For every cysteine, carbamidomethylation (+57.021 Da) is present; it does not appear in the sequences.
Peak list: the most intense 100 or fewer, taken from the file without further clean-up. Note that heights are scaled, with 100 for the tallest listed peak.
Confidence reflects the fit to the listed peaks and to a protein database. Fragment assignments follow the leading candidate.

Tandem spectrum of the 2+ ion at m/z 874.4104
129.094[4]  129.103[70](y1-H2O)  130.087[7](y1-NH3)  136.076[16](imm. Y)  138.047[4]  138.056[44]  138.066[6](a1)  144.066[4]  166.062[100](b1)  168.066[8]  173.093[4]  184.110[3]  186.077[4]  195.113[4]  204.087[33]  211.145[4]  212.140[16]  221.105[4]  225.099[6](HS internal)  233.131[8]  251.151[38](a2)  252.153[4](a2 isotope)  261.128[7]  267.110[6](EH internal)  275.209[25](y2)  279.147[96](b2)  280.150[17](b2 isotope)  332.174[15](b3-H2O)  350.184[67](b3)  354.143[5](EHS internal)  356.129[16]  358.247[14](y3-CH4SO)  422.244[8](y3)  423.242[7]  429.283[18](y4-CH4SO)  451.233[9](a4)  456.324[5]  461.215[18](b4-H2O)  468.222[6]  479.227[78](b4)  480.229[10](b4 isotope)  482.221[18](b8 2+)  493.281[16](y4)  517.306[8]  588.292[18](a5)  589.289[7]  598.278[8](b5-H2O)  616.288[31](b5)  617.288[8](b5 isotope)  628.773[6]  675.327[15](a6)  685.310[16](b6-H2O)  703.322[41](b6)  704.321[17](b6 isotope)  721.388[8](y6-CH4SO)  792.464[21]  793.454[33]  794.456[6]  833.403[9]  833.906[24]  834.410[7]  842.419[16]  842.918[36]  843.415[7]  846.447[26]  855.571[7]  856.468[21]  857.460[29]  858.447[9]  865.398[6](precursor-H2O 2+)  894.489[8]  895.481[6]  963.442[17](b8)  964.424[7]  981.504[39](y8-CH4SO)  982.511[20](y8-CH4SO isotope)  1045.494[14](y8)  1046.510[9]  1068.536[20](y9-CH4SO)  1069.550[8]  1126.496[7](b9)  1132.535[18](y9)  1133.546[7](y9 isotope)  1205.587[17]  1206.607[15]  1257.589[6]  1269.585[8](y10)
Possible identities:
#1 (fo)-HLAEHSPYYEAM(ox)KK, probability 90%
PTMs: formylation on the N-terminus and oxidation on M12 | Precursor error: +1.5 ppm | Share of listed intensity explained: 65% | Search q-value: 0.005 | Protein match: Heat shock protein 75 kDa, mitochondrial (TRAP1, Q12931) | Observed mass: 1746.806 Da

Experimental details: The sample is from Homo sapiens. Experimental condition: strain: HEK293T; material: mitochondrial lysate pull-down; treatment: bait: TRAP1 ΔStrap (hyperactive ATPase). Cleavage enzyme: trypsin. Fragmentation by HCD; spectra measured on Q Exactive.